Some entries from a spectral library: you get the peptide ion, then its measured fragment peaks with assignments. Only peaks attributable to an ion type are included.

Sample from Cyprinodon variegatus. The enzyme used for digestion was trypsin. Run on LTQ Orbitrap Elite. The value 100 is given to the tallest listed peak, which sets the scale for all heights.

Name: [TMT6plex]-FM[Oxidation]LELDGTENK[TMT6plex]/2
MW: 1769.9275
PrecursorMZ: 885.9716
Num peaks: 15
230.170 100 whole tag
349.244 52 a1
376.276 15 y1
377.238 21 b1
460.277 7 b2-CH4SO
490.319 8 y2
524.275 4 b2
573.361 10 b3-CH4SO
601.350 5 y3-H2O
619.362 9 y3
702.404 12 y4-H2O
777.428 29 y5
815.484 5 b5-CH4SO
892.455 5 y6
930.509 20 b6-CH4SO
Probability: 99%

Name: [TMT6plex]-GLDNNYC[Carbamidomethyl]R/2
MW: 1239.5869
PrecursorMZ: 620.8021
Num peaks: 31
112.087 12 immonium R-NH3
133.043 19 immonium C(cam)
136.076 89 immonium Y
158.092 21 y1-NH3
175.119 61 y1
230.170 98 whole tag
259.196 13 a1
287.192 37 b1
318.123 45 y2-NH3
335.150 18 y2
344.120 8 int DNN
372.281 21 a2
400.275 30 b2
457.205 7 int LDNN
481.186 12 y3-NH3
498.213 12 y3
515.302 80 b3
595.228 14 y4-NH3
612.255 13 y4
629.345 84 b4
709.272 17 y5-NH3
715.395 44 a5
726.299 100 y5
726.359 8 b5-NH3
743.389 100 b5
841.321 9 y6
878.457 14 a6
889.425 8 b6-NH3
906.448 15 b6
954.402 12 y7
1240.595 83 precursor
Probability: 99%